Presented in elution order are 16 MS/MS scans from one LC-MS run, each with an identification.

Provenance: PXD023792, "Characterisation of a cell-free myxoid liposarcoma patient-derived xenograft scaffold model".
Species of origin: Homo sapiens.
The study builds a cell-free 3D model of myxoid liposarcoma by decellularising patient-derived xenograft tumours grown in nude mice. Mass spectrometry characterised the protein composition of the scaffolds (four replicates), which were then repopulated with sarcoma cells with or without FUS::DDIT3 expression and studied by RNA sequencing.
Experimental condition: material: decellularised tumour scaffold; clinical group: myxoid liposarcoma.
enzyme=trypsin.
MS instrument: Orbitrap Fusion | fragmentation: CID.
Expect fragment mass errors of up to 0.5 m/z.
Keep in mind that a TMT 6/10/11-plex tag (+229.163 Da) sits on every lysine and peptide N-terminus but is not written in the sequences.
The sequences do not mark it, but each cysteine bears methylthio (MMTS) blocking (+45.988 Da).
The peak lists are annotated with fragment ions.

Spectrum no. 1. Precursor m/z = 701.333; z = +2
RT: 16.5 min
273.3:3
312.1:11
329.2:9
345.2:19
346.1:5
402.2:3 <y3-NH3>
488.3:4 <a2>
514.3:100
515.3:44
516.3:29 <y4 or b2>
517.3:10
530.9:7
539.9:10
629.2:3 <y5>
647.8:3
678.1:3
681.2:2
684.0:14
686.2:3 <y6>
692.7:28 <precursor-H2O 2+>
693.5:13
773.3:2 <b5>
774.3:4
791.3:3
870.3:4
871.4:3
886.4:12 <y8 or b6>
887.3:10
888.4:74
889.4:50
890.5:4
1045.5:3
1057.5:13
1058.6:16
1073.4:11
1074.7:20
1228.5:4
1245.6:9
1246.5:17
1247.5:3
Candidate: CHAEGIPM[+15.9949]PR 0.90

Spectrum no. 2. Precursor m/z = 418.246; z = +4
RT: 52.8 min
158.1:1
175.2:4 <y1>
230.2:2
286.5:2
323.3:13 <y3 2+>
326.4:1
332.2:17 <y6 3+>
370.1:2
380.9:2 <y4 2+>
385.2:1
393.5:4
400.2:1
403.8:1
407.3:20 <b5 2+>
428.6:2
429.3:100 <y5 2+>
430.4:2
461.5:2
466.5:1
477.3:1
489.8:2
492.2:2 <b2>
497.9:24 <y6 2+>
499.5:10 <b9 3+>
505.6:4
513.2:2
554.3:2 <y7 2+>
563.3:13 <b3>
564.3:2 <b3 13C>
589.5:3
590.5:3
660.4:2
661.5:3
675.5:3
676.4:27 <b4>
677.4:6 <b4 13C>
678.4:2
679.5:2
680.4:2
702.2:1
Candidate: CLAIHPDKIR 0.99

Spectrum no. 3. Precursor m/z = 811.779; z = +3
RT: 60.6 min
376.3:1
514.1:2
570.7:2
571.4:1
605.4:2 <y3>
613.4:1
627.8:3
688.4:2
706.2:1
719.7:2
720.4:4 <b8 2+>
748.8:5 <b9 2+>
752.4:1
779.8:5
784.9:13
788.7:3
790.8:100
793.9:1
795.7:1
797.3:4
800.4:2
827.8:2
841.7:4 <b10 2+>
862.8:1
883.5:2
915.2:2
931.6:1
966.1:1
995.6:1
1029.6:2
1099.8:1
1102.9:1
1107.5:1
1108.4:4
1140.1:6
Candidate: FYKENLGQGWM[+15.9949]TQK 0.90

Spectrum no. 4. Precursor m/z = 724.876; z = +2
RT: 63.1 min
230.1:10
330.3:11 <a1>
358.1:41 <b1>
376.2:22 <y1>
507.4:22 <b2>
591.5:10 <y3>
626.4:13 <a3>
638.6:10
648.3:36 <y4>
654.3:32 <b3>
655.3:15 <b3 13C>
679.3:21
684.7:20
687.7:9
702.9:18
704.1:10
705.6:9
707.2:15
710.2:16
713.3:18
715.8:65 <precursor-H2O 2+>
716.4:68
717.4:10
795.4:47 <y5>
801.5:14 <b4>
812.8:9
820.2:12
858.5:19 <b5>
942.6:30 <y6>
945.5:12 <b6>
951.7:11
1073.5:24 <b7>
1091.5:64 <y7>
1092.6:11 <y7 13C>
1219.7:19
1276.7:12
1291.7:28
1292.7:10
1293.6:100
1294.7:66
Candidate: QCFFGSQK 0.99

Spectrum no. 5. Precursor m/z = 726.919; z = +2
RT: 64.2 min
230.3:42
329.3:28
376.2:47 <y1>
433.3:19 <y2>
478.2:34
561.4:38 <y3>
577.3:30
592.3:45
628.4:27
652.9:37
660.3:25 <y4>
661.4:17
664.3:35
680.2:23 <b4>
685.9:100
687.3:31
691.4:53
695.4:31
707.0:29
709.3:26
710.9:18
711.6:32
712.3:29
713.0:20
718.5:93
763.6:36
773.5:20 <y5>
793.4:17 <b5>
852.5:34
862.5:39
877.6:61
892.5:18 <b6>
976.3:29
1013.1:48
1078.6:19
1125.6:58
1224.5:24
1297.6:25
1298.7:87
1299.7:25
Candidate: CSTILVQGK 0.99

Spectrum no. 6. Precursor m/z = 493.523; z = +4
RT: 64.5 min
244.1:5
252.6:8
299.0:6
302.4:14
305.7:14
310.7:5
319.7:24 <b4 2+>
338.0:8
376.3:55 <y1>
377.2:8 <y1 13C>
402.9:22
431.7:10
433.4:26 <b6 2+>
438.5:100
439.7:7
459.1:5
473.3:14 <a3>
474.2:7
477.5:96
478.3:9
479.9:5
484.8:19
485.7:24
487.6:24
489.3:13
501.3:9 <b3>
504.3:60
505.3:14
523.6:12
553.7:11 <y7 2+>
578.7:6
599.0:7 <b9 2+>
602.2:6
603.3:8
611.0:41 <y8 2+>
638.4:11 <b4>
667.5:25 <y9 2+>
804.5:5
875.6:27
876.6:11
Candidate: LASHLNLAM[+15.9949]CHLK 0.98

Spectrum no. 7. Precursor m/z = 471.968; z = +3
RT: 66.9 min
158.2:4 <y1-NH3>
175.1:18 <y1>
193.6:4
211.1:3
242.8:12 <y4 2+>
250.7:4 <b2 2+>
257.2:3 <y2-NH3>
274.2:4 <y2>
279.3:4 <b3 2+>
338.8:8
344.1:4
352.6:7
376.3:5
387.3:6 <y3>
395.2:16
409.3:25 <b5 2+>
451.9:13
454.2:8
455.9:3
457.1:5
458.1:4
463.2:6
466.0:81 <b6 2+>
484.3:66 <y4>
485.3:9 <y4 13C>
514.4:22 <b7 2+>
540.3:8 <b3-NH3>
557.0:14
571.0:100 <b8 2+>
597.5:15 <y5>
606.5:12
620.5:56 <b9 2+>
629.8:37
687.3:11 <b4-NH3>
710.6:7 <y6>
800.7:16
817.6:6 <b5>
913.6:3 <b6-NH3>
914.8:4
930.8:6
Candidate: RNGFLLPLVR 0.99

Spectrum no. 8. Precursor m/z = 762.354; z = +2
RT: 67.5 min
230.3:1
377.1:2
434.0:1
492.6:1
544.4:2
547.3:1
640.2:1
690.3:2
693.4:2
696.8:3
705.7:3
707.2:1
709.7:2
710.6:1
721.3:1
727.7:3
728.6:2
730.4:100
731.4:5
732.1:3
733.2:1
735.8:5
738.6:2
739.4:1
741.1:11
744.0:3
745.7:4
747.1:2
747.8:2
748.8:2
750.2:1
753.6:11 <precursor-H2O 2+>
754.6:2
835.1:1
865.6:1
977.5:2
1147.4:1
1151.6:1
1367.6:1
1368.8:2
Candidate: FGLCAYM[+15.9949]SQGR 0.90

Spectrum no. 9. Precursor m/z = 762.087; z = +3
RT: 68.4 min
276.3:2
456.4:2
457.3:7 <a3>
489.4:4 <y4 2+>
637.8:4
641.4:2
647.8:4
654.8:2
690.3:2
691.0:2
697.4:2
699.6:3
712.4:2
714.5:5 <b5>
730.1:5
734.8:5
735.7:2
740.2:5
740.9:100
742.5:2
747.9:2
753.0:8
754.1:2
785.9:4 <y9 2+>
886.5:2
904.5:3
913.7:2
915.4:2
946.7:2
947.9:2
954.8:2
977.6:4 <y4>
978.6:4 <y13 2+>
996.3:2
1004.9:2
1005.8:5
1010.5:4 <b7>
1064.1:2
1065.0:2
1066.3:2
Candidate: VGVNDFCPTVPKM[+15.9949]K 0.90

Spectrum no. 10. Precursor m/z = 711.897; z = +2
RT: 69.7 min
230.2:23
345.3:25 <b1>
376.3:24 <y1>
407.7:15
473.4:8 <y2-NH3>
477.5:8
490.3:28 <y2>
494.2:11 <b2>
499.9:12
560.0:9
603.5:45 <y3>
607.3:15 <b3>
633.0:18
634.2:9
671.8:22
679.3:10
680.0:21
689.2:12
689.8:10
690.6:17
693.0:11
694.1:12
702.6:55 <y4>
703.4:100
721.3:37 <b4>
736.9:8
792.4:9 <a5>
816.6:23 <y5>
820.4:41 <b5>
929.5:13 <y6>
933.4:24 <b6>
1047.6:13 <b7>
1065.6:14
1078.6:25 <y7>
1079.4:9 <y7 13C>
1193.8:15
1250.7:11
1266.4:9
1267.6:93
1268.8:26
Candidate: DCLNVLNK 0.99

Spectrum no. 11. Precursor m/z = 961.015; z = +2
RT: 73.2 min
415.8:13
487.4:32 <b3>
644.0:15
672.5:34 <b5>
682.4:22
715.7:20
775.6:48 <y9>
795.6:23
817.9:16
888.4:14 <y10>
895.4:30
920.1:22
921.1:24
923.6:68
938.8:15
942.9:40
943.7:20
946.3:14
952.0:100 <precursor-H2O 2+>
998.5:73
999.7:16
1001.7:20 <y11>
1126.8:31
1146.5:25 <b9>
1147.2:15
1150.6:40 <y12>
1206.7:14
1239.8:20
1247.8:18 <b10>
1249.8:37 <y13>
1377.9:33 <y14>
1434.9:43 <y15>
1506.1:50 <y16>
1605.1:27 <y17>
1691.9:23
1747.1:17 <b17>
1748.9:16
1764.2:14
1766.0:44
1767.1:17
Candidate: SVAGQVCLITGAGSGLGR 0.99

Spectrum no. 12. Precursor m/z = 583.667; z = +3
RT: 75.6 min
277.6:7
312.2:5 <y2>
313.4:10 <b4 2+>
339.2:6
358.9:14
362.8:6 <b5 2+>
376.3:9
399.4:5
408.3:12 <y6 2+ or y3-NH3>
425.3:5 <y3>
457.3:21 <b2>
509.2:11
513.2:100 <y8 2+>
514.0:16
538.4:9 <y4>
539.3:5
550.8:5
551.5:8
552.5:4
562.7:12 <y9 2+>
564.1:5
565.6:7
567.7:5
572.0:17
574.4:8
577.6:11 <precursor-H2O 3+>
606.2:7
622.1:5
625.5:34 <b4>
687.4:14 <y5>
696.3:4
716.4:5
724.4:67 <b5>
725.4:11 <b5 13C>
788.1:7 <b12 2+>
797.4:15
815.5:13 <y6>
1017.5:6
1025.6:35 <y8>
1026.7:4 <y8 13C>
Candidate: VQPAVPLQCLLHR 0.99

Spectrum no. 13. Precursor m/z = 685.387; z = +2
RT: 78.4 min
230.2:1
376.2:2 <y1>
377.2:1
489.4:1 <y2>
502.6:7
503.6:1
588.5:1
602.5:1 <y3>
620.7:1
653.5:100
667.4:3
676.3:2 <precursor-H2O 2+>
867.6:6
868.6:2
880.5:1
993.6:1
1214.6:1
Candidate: M[+15.9949]LCEILK 0.90

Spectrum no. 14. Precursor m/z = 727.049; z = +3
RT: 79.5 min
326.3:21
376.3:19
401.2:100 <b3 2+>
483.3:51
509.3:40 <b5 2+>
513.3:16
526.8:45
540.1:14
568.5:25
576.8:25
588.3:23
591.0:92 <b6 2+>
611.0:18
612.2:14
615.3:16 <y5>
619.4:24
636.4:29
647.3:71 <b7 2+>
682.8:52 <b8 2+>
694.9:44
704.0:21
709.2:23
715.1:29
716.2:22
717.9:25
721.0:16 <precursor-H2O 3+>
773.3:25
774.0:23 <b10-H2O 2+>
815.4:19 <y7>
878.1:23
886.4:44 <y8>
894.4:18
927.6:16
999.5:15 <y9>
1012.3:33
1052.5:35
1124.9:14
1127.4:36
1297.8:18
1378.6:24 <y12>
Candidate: KVDSEYIATVCGSFR 0.90

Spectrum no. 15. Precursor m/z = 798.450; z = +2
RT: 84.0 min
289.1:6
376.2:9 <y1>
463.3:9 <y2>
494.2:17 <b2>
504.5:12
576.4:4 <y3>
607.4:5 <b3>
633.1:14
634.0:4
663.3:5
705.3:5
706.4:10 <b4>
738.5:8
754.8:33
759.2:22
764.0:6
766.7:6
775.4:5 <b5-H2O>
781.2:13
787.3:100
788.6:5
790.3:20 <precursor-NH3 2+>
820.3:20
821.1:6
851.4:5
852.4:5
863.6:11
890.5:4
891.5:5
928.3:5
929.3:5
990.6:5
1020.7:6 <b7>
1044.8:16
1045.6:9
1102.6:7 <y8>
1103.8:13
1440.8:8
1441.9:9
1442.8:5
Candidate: CDIVSNLISK 0.99

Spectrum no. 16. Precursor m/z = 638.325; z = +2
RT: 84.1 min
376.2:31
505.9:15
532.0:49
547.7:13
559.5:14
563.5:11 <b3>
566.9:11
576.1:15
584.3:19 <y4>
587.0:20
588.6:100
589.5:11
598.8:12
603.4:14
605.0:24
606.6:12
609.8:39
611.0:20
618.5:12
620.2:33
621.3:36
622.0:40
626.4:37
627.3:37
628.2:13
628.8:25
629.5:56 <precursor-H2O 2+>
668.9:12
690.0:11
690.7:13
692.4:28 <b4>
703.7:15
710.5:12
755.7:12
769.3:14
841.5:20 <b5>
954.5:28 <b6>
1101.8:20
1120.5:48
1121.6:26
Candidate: YGLECLFR 0.90